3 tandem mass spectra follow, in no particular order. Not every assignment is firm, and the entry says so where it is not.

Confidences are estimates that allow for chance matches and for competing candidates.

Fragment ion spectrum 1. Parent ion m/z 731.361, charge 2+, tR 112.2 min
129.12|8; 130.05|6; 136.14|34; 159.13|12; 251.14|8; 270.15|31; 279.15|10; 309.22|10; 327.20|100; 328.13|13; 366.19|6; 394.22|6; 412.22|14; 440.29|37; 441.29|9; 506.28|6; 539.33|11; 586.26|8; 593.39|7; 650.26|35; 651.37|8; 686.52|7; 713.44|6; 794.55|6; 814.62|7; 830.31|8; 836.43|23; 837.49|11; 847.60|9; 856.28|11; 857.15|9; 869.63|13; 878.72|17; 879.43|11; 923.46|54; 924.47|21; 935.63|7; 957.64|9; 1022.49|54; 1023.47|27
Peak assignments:
mz,ion
506.28,y5
593.39,y6 +S
650.26,y7 +G
836.43,y8 +W
923.46,y9 +S
1022.49,y10 +V
270.15,b2 +[+27.9949]-LQ
327.20,b3 +G
440.29,b4 +I
539.33,b5 +V
869.63,b8 +SWG
129.12,y1-18
309.22,b3-18
794.55,b7-18
412.22,a4
159.13,imm. W
441.29,b4 isotope
651.37,y7 isotope
837.49,y8 isotope
924.47,y9 isotope
1023.47,y10 isotope
Assignment: [+27.9949]-LQGIVSWGSGCAQK
Confidence in the match: 0.40

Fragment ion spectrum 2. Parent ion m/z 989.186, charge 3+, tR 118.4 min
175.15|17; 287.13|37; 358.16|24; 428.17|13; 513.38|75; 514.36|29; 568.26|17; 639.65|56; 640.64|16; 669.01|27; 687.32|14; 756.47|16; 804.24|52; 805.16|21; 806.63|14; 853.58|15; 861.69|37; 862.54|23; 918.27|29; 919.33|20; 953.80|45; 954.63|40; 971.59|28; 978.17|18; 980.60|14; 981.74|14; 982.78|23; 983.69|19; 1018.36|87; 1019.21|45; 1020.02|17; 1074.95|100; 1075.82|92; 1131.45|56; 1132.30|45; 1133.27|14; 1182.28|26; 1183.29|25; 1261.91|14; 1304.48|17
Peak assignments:
mz,ion
175.15,y1 +R
513.38,y4 +KPL
639.65,y11(2+)
804.24,y14(2+) +CIL
861.69,y15(2+) +D
918.27,y16(2+) +L
953.80,y17(2+) +A
1018.36,y18(2+) +E
1074.95,y19(2+) +L
1131.45,y20(2+) +L
1304.48,y24(2+)
287.13,b3 +DGN
358.16,b4 +A
428.17,b5-17
687.32,b8-17
514.36,y4 isotope
Assignment: DGNASGTTLLEALDCILPPTRPTDKPLR via the M+1 peak
Confidence in the match: 0.30

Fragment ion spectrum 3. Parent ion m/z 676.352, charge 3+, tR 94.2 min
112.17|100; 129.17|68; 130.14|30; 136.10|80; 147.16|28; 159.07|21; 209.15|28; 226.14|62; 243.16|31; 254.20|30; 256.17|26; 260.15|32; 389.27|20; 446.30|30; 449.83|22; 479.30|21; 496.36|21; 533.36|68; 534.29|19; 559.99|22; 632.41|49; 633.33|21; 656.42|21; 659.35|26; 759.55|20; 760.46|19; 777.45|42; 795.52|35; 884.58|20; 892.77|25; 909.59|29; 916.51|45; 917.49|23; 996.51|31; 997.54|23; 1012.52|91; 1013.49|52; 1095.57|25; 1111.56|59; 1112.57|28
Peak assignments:
mz,ion
147.16,y1 +K
260.15,y2 +I
446.30,y3 +W
533.36,y4 +S
632.41,y5 +V
795.52,y6 +Y
909.59,y7 +N
1012.52,y8 +C
1111.56,y9 +V
243.16,b2 +NK
496.36,b5 +PGV
659.35,b6 +Y
916.51,b8 +TK[+27.9949]
559.99,b10(2+) +VC
884.58,b15(2+)
129.17,y1-18
777.45,y6-18
226.14,b2-17
479.30,b5-17
449.83,b8-18(2+)
136.10,imm. Y
159.07,imm. W
534.29,y4 isotope
633.33,y5 isotope
917.49,b8 isotope
1013.49,y8 isotope
1112.57,y9 isotope
Assignment: NKPGVYTK[+27.9949]VCNYVSWIK
Confidence in the match: 0.20
Other contenders: NKPGVYT[+27.9949]KVCNYVSWIK, probability 0.15
Same sequence; the site is what is uncertain.

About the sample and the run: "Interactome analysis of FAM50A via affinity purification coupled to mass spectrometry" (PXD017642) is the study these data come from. Source organism: Homo sapiens. Experimental condition: strain: HEK-293T/17; material: cells, whole-cell extract; extract: streptavidin affinity purification, on-bead tryptic digest. Proteins were cut into peptides with trypsin. The instrument was Orbitrap Fusion, and the fragmentation method was HCD. Fragment tolerance: 0.5 m/z.